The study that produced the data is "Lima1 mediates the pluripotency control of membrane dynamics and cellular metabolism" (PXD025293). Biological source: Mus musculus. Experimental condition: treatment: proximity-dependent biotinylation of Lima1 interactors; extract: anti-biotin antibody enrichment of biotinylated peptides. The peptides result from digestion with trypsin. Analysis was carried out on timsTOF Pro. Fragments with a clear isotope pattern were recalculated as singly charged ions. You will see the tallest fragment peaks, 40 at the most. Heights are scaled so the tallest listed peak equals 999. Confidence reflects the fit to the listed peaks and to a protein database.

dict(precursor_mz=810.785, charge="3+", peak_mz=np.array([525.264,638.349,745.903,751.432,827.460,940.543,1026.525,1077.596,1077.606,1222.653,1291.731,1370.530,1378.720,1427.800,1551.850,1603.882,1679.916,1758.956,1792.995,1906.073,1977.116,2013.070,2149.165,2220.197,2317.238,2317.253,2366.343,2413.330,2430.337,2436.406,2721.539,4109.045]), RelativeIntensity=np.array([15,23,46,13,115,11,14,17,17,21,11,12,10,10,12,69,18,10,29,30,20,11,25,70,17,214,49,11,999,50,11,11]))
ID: LPAGDALLQM[Oxidation]ITIHLPSPVTAQK
Match probability: 99%
PTMs: oxidation on M10; Molecular formula: C109H184N28O32S; Theoretical neutral mass: 2429.3352 Da; Bond coverage: 13 of 22; Protein match: Elongation factor 2 (Eef2, P58252); Location: 344-366; Observed mass: 2429.333 Da; Peptide ends: one end was not made by the enzyme; Residues whose order the peaks leave open: G4-D5, T12-I13, P16-K23
Matched peaks: 525.264 b6; 638.349 b7; 745.903 b14++; 751.432 b8; 827.460 y8; 940.543 y9; 1026.525 b10; 1077.606 y10; 1222.653 b12-H2O; 1291.731 y12; 1551.850 y14; 1603.882 b15; 1679.916 y15; 1792.995 y16; 1906.073 y17; 1977.116 y18; 2149.165 y20; 2220.197 y21; 2317.253 y22; 2430.337 p